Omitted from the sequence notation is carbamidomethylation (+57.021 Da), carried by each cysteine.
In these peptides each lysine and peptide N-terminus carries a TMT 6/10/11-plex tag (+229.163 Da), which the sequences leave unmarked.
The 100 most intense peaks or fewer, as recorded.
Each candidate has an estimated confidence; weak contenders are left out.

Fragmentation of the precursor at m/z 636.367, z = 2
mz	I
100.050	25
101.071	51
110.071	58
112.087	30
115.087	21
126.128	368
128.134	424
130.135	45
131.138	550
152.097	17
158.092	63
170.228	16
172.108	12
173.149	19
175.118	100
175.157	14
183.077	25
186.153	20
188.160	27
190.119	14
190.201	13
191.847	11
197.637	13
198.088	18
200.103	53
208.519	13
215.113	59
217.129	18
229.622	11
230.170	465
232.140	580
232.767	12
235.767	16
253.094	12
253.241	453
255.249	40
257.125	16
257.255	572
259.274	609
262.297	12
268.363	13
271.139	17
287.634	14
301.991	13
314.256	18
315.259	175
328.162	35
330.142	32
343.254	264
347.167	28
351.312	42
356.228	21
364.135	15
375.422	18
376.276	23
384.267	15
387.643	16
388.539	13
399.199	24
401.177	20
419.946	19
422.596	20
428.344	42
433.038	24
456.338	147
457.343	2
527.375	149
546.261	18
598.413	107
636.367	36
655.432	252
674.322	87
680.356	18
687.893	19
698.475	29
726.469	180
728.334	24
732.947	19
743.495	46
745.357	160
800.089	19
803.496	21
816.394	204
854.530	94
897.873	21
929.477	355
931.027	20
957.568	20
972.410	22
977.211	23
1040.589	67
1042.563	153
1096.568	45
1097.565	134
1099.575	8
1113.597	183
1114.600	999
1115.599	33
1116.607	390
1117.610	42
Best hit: LLAAGAQADGR
Est. probability: 99%
Mods: only the fixed ones | Elemental formula: C51[13C]4H95N16[15N]O17 | Matched intensity: 53% | Backbone bonds with an ion: 10 of 10 | Observed mass: 1270.719 Da | Order not fixed by the main ion series: none
Peak identities:
y1 175.12
y2 232.14
y3 347.17
y5 546.26
y7 674.32
y8 745.36
y9 816.39
y10 929.48
b1 343.25
b2 456.34
b3 527.38
b4 598.41
b5 655.43
b6 726.47
b7 854.53
b9 1040.59
y1-NH3 158.09
y2-NH3 215.11
y3-NH3 330.14
y4-NH3 401.18
y8-NH3 728.33
a1 315.26
a2 428.34
a6 698.48
precursor 2+ 636.37
internal AAG 200.10
internal GAQ 257.13
internal AQA 271.14
internal AGAQ 328.16
Q immonium 101.07
R-NH3 immonium 112.09
intact tag 230.17
tag reporter 126.13
tag reporter 128.13
tag reporter 130.14
tag reporter 131.14
b2 isotope 457.34

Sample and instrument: Sample organism: Mytilus galloprovincialis. Sample details: run type: fraction series; material: gills; mixed conditions: control, solvent control (acetone) and TDCPP 10 µg/L at 7 and 28 days; extract: high pH reversed-phase peptide fraction; fraction: fraction 5. Proteins were cut into peptides with trypsin. The data come from LTQ Orbitrap Elite.